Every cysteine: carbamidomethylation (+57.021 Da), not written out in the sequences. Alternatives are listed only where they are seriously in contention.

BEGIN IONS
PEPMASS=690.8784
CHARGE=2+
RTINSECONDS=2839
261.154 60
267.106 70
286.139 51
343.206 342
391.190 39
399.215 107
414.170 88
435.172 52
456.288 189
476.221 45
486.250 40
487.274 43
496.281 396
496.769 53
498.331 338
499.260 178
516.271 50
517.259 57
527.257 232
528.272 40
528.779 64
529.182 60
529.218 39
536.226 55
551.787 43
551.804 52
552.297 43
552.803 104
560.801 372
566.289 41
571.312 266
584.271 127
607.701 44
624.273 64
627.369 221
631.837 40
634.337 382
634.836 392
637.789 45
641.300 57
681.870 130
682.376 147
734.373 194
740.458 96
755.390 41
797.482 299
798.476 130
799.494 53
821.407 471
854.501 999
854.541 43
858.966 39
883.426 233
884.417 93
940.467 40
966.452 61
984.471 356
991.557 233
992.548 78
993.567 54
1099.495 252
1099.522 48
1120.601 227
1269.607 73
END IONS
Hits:
* IFEHGGLEPLIR (0.99)
Modified residues: none | Calculated mass: 1379.7561 Da | Intensity explained: 58% | Measured neutral mass: 1379.742 Da | Termini: one end was not made by the enzyme
Peak assignments: 498.331: y4; 627.369: y5; 740.458: y6; 797.482: y7; 854.501: y8; 991.557: y9; 496.281: y9^2; 1120.601: y10; 560.801: y10^2; 634.337: y11^2; 261.154: b2; 527.257: b4; 584.271: b5; 641.300: b6; 883.426: b8; 487.274: y9-H2O^2; 551.804: y10-H2O^2; 552.297: y10-NH3^2; 499.260: a4; 681.870: precursor-H2O^2; 267.106: int. EH; 414.170: int. FEH; 634.836: y11^2 isotope; 682.376: precursor-H2O^2 isotope

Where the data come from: Recorded for this sample: organism: Macaca fascicularis; material: sperm. Digestion of the proteins employed trypsin. The instrument used was timsTOF Pro.